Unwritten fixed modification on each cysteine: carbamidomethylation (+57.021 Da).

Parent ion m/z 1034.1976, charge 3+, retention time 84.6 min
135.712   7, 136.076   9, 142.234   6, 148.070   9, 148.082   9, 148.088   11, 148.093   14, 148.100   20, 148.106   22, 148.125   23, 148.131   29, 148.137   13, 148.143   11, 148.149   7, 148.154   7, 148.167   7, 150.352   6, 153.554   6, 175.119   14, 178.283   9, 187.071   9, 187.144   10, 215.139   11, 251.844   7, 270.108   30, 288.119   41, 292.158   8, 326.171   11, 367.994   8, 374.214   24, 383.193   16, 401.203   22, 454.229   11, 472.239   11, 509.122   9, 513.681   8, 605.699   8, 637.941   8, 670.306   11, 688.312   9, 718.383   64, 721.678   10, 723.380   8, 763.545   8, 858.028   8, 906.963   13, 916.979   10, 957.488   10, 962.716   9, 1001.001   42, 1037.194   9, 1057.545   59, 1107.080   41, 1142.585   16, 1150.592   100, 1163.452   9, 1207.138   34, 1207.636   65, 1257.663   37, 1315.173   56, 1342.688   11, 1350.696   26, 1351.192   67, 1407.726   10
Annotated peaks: 1150.59 is y21 2+; 1351.19 is y25 2+ isotope; 1207.64 is y22 2+ isotope; 718.38 is y13 2+; 1057.55 is y19 2+; 1315.17 is y24 2+; 1001.00 is y18 2+; 288.12 is b3; 1107.08 is y20 2+; 1257.66 is y23 2+; 1207.14 is y22 2+; 270.11 is b3-H2O; 1350.70 is y25 2+; 374.21 is y4; 401.20 is b4; 383.19 is b4-H2O; 175.12 is y1; 906.96 is y16 2+; 215.14 is internal TL; 454.23 is b5-H2O; 472.24 is b5; 670.31 is b7-H2O; 957.49 is y17 2+; 187.14 is internal TL-CO; 136.08 is imm(Y); 187.07 is b2; 688.31 is b7
Putative peptide: GETLADTISVISTYVDAIVMRHPQEGAAR
Assignment confidence: confident
Other candidates: -
Mods: none
Molecular formula: C133H218N38O45S
Error: +1.6 ppm
Intensity explained: 68%
Bond coverage: 15 of 28
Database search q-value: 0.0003
Protein's organism: Escherichia coli
Precursor neutral mass: 3099.571 Da

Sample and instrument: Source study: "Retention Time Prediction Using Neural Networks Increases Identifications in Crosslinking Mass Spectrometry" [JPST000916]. The sample is from Escherichia coli. The sample: material: Fanconi anaemia monoubiquitin ligase complex; extract: SCX fractionation; fraction: SCX 25 to 28. Protease for the digest: trypsin. Source instrument: Q Exactive.